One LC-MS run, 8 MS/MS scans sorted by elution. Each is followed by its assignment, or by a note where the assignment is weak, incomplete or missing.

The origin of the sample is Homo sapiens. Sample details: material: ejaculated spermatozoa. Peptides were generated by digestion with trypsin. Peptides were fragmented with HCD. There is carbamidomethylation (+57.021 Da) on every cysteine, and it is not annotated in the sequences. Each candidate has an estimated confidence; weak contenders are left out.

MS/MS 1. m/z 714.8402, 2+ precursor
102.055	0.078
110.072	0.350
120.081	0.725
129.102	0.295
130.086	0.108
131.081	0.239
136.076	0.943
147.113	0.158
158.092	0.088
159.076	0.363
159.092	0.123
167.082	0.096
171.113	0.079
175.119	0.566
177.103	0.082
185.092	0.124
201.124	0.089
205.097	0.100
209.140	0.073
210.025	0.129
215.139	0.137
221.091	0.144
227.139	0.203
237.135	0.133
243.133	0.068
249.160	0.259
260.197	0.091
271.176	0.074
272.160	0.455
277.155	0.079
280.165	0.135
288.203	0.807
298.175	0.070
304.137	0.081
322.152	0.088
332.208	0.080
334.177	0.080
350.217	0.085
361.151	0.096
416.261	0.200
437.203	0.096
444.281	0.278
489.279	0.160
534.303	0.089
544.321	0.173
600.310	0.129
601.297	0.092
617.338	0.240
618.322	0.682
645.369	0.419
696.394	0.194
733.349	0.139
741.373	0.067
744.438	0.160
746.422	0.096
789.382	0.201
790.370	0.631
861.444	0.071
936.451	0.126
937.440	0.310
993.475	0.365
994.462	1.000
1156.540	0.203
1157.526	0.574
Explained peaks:
m/z 175.119: y1 +R
m/z 288.203: y2 +L
m/z 618.322: y5 +QSN(deam)
m/z 733.349: y6 +D
m/z 790.370: y7 +G
m/z 937.440: y8 +F
m/z 994.462: y9 +G
m/z 1157.526: y10 +Y
m/z 159.076: b2 +SA
m/z 272.160: b3 +I
m/z 158.092: y1-NH3
m/z 271.176: y2-NH3
m/z 600.310: y5-H2O
m/z 601.297: y5-NH3
m/z 131.081: a2
m/z 177.103: int(GF-CO)
m/z 205.097: int(GF)
m/z 221.091: int(YG)
m/z 249.160: int(IY-CO)
m/z 277.155: int(IY)
m/z 334.177: int(IYG)
m/z 120.081: imm. F
m/z 136.076: imm. Y
Hits:
1) SAIYGFGDQSN(deam)LR (60%)
2) SAIYGFGDQ(deam)SNLR (40%)
Taxon: Homo sapiens

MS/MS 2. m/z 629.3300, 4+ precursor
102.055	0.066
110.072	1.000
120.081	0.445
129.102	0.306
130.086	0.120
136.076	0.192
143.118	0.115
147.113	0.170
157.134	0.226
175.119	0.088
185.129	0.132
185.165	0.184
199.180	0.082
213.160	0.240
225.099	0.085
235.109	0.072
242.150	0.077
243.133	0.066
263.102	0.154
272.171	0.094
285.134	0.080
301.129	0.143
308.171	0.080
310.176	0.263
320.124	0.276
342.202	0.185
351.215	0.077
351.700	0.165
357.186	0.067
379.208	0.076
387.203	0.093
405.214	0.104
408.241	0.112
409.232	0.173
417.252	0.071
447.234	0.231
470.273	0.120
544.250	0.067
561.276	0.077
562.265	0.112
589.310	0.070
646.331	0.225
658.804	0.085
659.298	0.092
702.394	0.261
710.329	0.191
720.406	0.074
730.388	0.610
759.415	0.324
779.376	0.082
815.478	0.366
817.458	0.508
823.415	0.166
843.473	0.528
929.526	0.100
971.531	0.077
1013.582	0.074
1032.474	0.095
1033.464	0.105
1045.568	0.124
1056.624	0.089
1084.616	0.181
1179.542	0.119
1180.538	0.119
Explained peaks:
m/z 147.113: y1 +K
m/z 310.176: y2 +Y
m/z 447.234: y3 +H
m/z 561.276: y4 +N
m/z 1032.474: y8
m/z 1179.542: y9 +F
m/z 658.804: y10++ +H
m/z 779.376: y13++ +AGL
m/z 185.129: b2 +LA
m/z 470.273: b4 +ER
m/z 730.388: b6 +PY
m/z 843.473: b7 +I
m/z 1084.616: b10 +IAG
m/z 129.102: y1-H2O
m/z 130.086: y1-NH3
m/z 544.250: y4-NH3
m/z 357.186: b6-NH3++
m/z 157.134: a2
m/z 702.394: a6
m/z 815.478: a7
m/z 1056.624: a10
m/z 235.109: int(FD-CO)
m/z 242.150: int(IAG)
m/z 263.102: int(FD)
m/z 285.134: int(HF)
m/z 301.129: int(HY)
m/z 308.171: int(GLH)
m/z 379.208: int(AGLH)
m/z 102.055: imm. E
m/z 110.072: imm. H
m/z 120.081: imm. F
m/z 136.076: imm. Y
m/z 1180.538: y9 isotope
Hits:
1) LAERPYIIAGLHFDQEVNHYK via the M+1 peak (90%)
Bonds covered: 13 of 20
Taxon: Homo sapiens

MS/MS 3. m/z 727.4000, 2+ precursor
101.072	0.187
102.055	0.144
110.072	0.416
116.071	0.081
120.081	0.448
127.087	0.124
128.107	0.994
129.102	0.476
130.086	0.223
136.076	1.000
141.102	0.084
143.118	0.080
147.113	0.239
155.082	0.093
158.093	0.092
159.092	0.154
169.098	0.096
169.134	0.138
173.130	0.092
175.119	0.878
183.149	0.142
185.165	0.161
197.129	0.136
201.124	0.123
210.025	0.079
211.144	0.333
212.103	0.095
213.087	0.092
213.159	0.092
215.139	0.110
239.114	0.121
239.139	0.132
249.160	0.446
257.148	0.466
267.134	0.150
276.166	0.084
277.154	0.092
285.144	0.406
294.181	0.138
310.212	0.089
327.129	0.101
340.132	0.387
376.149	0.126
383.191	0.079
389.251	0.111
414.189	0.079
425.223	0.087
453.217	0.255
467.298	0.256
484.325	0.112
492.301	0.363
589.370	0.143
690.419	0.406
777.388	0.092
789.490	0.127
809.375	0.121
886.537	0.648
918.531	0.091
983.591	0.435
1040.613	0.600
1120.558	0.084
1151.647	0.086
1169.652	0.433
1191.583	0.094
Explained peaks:
m/z 175.119: y1 +R
m/z 276.166: y2 +T
m/z 389.251: y3 +L
m/z 589.370: y5 +TV
m/z 690.419: y6 +T
m/z 789.490: y7 +V
m/z 886.537: y8 +P
m/z 983.591: y9 +P
m/z 492.301: y9++
m/z 1040.613: y10 +G
m/z 1169.652: y11 +E
m/z 285.144: b2 +(ac)-LE
m/z 414.189: b3 +E
m/z 158.093: y1-NH3
m/z 1151.647: y11-H2O
m/z 267.134: b2-H2O
m/z 128.107: a1
m/z 257.148: a2
m/z 127.087: int(GP-CO)
m/z 155.082: int(GP)
m/z 169.134: int(PV-CO)
m/z 173.130: int(VT-CO)
m/z 185.165: int(VL-CO)
m/z 197.129: int(PV)
m/z 201.124: int(VT)
m/z 213.159: int(VL)
m/z 215.139: int(LT)
m/z 294.181: int(PPV)
m/z 102.055: imm. E
Hits:
1) (ac)-LEEGPPVTTVLTR (99%)
Bonds covered: 10 of 12

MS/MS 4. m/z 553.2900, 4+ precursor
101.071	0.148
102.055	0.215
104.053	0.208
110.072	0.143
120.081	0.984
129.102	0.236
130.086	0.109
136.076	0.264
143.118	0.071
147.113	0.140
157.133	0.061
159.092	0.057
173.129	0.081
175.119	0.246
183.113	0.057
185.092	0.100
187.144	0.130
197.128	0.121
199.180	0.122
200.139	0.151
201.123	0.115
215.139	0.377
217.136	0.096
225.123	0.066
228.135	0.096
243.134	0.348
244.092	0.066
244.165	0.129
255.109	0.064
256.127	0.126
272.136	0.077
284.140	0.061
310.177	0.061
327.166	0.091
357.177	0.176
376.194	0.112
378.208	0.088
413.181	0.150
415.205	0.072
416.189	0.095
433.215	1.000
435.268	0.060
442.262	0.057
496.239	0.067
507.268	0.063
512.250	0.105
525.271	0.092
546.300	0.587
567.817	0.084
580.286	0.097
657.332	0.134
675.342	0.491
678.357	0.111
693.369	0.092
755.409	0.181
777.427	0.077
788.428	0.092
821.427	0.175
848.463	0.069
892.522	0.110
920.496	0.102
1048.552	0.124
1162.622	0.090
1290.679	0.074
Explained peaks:
m/z 175.119: y1 +R
m/z 376.194: y3 +SN
m/z 433.215: y4 +G
m/z 546.300: y5 +L
m/z 675.342: y6 +E
m/z 788.428: y7 +L
m/z 243.134: b2 +IE
m/z 357.177: b3 +N
m/z 525.271: b9++
m/z 1162.622: b10 +L
m/z 1290.679: b11 +Q
m/z 272.136: y2-NH3
m/z 415.205: y4-H2O
m/z 416.189: y4-NH3
m/z 657.332: y6-H2O
m/z 225.123: b2-H2O
m/z 215.139: a2
m/z 173.129: int(LS-CO)
m/z 183.113: int(LS-H2O)
m/z 200.139: int(NL-CO)
m/z 201.123: int(LS)
m/z 228.135: int(NL)
m/z 244.092: int(EN)
m/z 507.268: int(HQLQ)
m/z 101.071: imm. Q
m/z 102.055: imm. E
m/z 104.053: imm. M
m/z 110.072: imm. H
Hits:
1) IENLSNLHQLQMLELGSNR via the M+1 peak (90%)
Bonds covered: 11 of 18
Taxon: Homo sapiens

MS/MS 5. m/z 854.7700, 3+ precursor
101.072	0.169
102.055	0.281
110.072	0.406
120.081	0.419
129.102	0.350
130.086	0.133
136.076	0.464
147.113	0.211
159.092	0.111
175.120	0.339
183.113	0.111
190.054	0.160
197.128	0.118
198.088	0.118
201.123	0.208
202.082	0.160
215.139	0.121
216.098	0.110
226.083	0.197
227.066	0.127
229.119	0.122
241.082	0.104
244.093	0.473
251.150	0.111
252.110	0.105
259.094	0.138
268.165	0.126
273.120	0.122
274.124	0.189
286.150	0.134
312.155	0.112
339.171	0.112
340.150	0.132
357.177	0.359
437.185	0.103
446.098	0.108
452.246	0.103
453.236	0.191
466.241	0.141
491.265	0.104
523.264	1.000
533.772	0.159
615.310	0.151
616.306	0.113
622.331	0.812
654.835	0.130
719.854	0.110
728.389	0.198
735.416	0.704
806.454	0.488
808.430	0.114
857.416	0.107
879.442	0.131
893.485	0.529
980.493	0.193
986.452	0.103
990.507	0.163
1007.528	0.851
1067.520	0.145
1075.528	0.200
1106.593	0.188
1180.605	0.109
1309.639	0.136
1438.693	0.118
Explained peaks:
m/z 175.120: y1 +R
m/z 466.241: y3 +YQ
m/z 523.264: y4 +G
m/z 622.331: y5 +V
m/z 735.416: y6 +L
m/z 806.454: y7 +A
m/z 893.485: y8 +S
m/z 1007.528: y9 +N
m/z 1106.593: y10 +V
m/z 244.093: b2 +QD
m/z 357.177: b3 +I
m/z 286.150: y2-NH3
m/z 990.507: y9-NH3
m/z 226.083: b2-H2O
m/z 227.066: b2-NH3
m/z 339.171: b3-H2O
m/z 340.150: b3-NH3
m/z 453.236: b4-NH3
m/z 615.310: b5-H2O
m/z 980.493: b8-NH3
m/z 1067.520: b9-NH3
m/z 533.772: b9-H2O++
m/z 1180.605: b10-NH3
m/z 1309.639: b11-NH3
m/z 654.835: b11-H2O++
m/z 1438.693: b12-NH3
m/z 719.854: b12-NH3++
m/z 101.072: a1
m/z 216.098: a2
m/z 183.113: int(SL-H2O)
m/z 201.123: int(SL)
m/z 202.082: int(NS)
m/z 229.119: int(DI)
m/z 241.082: int(EE-H2O)
m/z 251.150: int(LH)
m/z 252.110: int(HN)
m/z 259.094: int(EE)
m/z 273.120: int(NSA)
m/z 102.055: imm. E
m/z 110.072: imm. H
m/z 136.076: imm. Y
Hits:
1) QDILYLHNSLEEVNSALVGYQR via the M+1 peak (65%)
2) QDILYLHN(deam)SLEEVNSALVGYQR (20%)
Taxon: Homo sapiens

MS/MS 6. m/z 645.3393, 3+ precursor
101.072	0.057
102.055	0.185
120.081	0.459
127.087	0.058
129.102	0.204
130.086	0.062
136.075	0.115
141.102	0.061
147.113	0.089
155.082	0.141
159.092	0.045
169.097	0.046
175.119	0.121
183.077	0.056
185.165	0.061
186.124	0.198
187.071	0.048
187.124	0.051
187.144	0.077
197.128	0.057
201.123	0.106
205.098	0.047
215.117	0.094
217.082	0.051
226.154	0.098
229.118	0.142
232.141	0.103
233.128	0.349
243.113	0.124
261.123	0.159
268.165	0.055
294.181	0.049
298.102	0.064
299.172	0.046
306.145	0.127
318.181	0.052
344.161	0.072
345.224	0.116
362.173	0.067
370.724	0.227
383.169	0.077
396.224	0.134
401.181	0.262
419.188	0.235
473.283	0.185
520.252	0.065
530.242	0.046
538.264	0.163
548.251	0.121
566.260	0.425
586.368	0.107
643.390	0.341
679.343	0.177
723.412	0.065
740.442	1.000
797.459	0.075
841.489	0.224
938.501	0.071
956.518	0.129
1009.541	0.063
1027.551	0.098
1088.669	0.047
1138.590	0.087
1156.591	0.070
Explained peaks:
m/z 175.119: y1 +R
m/z 232.141: y2 +G
m/z 345.224: y3 +I
m/z 473.283: y4 +Q
m/z 586.368: y5 +I
m/z 643.390: y6 +G
m/z 740.442: y7 +P
m/z 370.724: y7++
m/z 841.489: y8 +T
m/z 956.518: y9 +D
m/z 1027.551: y10 +A
m/z 1156.591: y11 +E
m/z 261.123: b2 +(ac)-AF
m/z 362.173: b3 +T
m/z 419.188: b4 +G
m/z 566.260: b5 +F
m/z 679.343: b6 +I
m/z 723.412: y7-NH3
m/z 938.501: y9-H2O
m/z 1009.541: y10-H2O
m/z 1138.590: y11-H2O
m/z 243.113: b2-H2O
m/z 344.161: b3-H2O
m/z 401.181: b4-H2O
m/z 548.251: b5-H2O
m/z 233.128: a2
m/z 538.264: a5
m/z 127.087: int(PG-CO)
m/z 155.082: int(PG)
m/z 187.071: int(AD)
m/z 201.123: int(VE-CO)
m/z 205.098: int(GF)
m/z 217.082: int(DT)
m/z 229.118: int(VE)
m/z 268.165: int(PGI)
m/z 299.172: int(GIQ)
m/z 306.145: int(FTG)
m/z 318.181: int(GFI)
m/z 396.224: int(PGIQ)
m/z 101.072: imm. Q
m/z 102.055: imm. E
m/z 120.081: imm. F
Hits:
1) (ac)-AFTGFIVEADTPGIQIGR (99%)
Bonds covered: 16 of 17
Taxon: Homo sapiens

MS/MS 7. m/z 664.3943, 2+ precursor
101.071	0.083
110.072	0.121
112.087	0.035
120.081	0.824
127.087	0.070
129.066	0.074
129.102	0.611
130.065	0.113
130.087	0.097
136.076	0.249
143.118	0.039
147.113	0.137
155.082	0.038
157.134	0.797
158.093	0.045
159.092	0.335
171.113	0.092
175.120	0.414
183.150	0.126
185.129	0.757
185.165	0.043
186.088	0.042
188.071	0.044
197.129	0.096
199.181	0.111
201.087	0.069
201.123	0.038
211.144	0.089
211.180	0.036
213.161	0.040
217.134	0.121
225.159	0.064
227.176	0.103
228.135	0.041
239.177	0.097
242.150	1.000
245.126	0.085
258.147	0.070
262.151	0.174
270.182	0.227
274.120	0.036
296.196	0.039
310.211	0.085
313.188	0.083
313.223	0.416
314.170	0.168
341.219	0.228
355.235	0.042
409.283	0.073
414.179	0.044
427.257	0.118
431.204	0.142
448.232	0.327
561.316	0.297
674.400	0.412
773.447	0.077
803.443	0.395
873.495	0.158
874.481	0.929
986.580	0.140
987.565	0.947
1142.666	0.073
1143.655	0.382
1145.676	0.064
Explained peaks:
m/z 175.120: y1 +R
m/z 262.151: y2 +S
m/z 448.232: y3 +W
m/z 561.316: y4 +I
m/z 674.400: y5 +L
m/z 803.443: y6 +Q(deam)
m/z 874.481: y7 +A
m/z 987.565: y8 +L
m/z 1143.655: y10 +GV
m/z 185.129: b2 +AL
m/z 242.150: b3 +G
m/z 341.219: b4 +V
m/z 158.093: y1-NH3
m/z 245.126: y2-NH3
m/z 431.204: y3-NH3
m/z 157.134: a2
m/z 313.223: a4
m/z 143.118: int(LG-CO)
m/z 171.113: int(LG)
m/z 185.165: int(VL-CO)
m/z 199.181: int(LI-CO)
m/z 201.087: int(AQ(deam))
m/z 213.161: int(VL)
m/z 227.176: int(LI)
m/z 270.182: int(LGV)
m/z 274.120: int(WS)
m/z 314.170: int(LAQ(deam))
m/z 427.257: int(LAQ(deam)L)
m/z 112.087: imm. R-NH3
m/z 159.092: imm. W
Hits:
1) ALGVLAQ(deam)LIWSR (90%)
Bonds covered: 10 of 11
Taxon: Homo sapiens

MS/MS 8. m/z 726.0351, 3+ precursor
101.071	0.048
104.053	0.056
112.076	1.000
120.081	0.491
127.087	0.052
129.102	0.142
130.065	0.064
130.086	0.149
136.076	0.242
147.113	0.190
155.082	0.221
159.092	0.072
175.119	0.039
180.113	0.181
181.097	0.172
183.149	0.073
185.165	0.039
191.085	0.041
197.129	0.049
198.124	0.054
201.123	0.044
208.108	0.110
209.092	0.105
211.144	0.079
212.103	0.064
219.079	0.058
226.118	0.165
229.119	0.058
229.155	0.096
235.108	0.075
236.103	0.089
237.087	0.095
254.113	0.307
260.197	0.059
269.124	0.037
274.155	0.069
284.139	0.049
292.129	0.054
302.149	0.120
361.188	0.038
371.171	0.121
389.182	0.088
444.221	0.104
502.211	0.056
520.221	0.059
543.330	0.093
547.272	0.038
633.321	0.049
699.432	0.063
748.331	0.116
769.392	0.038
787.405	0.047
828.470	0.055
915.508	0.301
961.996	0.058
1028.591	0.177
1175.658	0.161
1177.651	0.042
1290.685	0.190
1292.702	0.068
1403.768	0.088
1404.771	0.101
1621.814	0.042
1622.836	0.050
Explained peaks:
m/z 147.113: y1 +K
m/z 260.197: y2 +I
m/z 543.330: y4 +PW
m/z 699.432: y5 +R
m/z 828.470: y6 +E
m/z 915.508: y7 +S
m/z 1028.591: y8 +L
m/z 1175.658: y9 +F
m/z 1290.685: y10 +D
m/z 1403.768: y11 +L
m/z 961.996: y16++
m/z 254.113: b2 +(ac)-PN
m/z 129.102: y1-H2O
m/z 130.086: y1-NH3
m/z 236.103: b2-H2O
m/z 237.087: b2-NH3
m/z 112.076: a1
m/z 226.118: a2
m/z 127.087: int(PG-CO)
m/z 155.082: int(PG)
m/z 191.085: int(SM-CO)
m/z 201.123: int(LS)
m/z 212.103: int(NP)
m/z 219.079: int(SM)
m/z 229.119: int(LD)
m/z 235.108: int(FS)
m/z 269.124: int(NPG)
m/z 284.139: int(PW)
m/z 292.129: int(GFS)
m/z 302.149: int(PGF)
m/z 389.182: int(PGFS)
m/z 520.221: int(PGFSM)
m/z 104.053: imm. M
m/z 120.081: imm. F
m/z 159.092: imm. W
m/z 1404.771: y11 isotope
Hits:
1) (ac)-PNPGFSMLDFLSERPWIK (99%)
Bonds covered: 11 of 17
Taxon: Homo sapiens